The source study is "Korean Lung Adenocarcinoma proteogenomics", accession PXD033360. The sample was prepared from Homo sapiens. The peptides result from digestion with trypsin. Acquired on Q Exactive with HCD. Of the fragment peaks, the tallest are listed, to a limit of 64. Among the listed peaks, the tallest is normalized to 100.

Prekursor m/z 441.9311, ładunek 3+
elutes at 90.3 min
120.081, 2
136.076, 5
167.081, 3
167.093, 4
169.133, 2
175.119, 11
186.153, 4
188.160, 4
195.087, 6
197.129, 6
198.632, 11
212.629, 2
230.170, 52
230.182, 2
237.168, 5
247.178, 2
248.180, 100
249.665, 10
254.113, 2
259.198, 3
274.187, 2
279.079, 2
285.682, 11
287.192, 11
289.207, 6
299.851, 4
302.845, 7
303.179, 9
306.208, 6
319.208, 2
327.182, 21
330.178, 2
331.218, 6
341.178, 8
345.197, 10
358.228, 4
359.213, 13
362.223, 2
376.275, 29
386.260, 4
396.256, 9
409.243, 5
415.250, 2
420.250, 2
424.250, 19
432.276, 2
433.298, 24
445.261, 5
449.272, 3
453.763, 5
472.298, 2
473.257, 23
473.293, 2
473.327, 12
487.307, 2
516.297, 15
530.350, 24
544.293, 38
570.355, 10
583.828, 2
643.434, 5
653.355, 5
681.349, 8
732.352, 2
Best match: (tmt)-DQAHLGPK(tmt), 99%
Formula: C53[13C]8H100N14[15N]2O16
Calculated mass: 1322.7712 Da
Precursor mass error: +0.2 ppm
Share of listed intensity explained: 39%
Bond coverage: 7 of 7
Protein match: Protein-tyrosine kinase 6 (PTK6, Q13882)
Explained peaks: cleaved tag at 230.170, y(2)^2 at 237.168, b(4)^2 at 341.178, b(1) at 345.197, y(1) at 376.275, a(2) at 445.261, b(2) at 473.257, y(2) at 473.327, a(3) at 516.297, y(3) at 530.350, b(3) at 544.293, y(4) at 643.434, a(4) at 653.355, b(4) at 681.349